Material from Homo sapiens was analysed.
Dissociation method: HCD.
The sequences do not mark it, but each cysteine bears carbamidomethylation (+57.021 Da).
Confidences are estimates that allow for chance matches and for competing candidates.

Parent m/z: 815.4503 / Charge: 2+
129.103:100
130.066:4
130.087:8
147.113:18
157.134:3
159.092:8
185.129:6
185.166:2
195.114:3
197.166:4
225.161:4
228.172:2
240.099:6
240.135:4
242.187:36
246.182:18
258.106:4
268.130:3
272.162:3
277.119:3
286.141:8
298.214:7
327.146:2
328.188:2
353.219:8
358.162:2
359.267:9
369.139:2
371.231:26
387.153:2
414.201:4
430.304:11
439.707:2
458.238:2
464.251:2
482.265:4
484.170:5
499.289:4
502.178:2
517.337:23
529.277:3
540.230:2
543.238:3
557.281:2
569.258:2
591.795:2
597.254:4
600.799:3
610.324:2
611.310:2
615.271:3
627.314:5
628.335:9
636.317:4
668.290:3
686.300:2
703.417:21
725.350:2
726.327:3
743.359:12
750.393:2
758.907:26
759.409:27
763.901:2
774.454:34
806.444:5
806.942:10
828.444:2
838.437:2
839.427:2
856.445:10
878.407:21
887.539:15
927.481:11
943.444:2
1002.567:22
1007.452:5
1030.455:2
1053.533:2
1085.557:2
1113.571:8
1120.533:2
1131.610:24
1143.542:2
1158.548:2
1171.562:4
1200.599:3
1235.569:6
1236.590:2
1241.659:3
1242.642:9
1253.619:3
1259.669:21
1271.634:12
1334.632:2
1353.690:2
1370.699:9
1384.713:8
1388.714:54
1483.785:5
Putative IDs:
1. LKEQEDIAWSALVK, confident
Modified residues: none; Calculated monoisotopic mass: 1628.8774 Da; Precursor mass error: +5.3 ppm; Explained intensity: 82%; Organism: Homo sapiens; Neutral mass: 1628.886 Da
What each peak is: 129.103 is y1-H2O; 130.087 is y1-NH3; 147.113 is y1; 157.134 is int(IA-CO); 159.092 is immonium W; 185.129 is int(IA); 225.161 is b2-NH3; 228.172 is y2-H2O; 242.187 is b2; 246.182 is y2; 272.162 is int(SAL); 353.219 is b3-H2O; 358.162 is int(EDI); 359.267 is y3; 371.231 is b3; 387.153 is int(EQE); 430.304 is y4; 458.238 is int(IAWS); 482.265 is b4-NH3; 499.289 is b4; 502.178 is int(EQED); 517.337 is y5; 557.281 is b9^2+; 591.795 is b10-H2O^2+; 600.799 is b10^2+; 610.324 is b5-H2O; 611.310 is b5-NH3; 627.314 is b11-H2O^2+; 628.335 is b5; 636.317 is b11^2+; 703.417 is y6; 725.350 is b6-H2O; 726.327 is b6-NH3; 743.359 is b6; 750.393 is y13-NH3^2+; 758.907 is y13^2+; 759.409 is y13^2+ M+1; 774.454 is y7; 806.444 is precursor-H2O^2+; 806.942 is precursor-NH3^2+; 828.444 is a7; 838.437 is b7-H2O; 856.445 is b7; 887.539 is y8; 927.481 is b8; 1002.567 is y9; 1113.571 is b9; 1131.610 is y10; 1200.599 is b10; 1241.659 is y11-H2O; 1242.642 is y11-NH3; 1253.619 is b11-H2O; 1259.669 is y11; 1271.634 is b11; 1370.699 is y12-H2O; 1384.713 is b12; 1388.714 is y12; 1483.785 is b13